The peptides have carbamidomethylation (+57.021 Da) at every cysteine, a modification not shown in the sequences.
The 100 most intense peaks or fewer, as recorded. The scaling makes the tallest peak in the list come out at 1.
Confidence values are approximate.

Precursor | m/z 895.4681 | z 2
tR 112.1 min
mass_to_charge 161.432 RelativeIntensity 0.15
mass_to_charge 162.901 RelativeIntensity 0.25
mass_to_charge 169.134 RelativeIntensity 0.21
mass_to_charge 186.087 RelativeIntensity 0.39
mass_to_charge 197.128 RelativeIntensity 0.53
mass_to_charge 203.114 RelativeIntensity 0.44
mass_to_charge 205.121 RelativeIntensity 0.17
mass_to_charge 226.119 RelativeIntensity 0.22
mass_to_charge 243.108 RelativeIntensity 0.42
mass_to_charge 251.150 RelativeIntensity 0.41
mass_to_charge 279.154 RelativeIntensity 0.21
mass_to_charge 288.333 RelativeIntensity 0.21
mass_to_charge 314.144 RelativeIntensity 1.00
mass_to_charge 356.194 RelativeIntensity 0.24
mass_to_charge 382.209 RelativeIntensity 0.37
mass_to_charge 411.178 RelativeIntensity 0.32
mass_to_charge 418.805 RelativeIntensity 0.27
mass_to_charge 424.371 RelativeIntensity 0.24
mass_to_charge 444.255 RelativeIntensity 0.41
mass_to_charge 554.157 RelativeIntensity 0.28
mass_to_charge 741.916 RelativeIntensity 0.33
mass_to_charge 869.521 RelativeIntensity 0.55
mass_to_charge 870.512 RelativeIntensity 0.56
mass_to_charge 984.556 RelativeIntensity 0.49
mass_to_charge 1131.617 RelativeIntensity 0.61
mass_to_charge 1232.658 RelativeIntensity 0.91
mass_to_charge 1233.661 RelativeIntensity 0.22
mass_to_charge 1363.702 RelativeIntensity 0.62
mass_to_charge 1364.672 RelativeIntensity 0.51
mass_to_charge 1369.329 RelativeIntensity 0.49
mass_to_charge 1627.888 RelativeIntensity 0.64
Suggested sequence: AGGQIMTFDQLALTAPR (99%)
Mass error: +1.3 ppm
Intensity explained: 46%
What each peak is:
314.144 b4
1232.658 y11
1363.702 y12
1131.617 y10
869.521 y8
984.556 y9
243.108 int GGQ
444.255 y4
186.087 b3
356.194 int GGQI
1233.661 y11 13C

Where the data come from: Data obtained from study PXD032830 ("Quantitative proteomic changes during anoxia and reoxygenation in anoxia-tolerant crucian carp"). The protease used was trypsin. Data acquired on Q Exactive.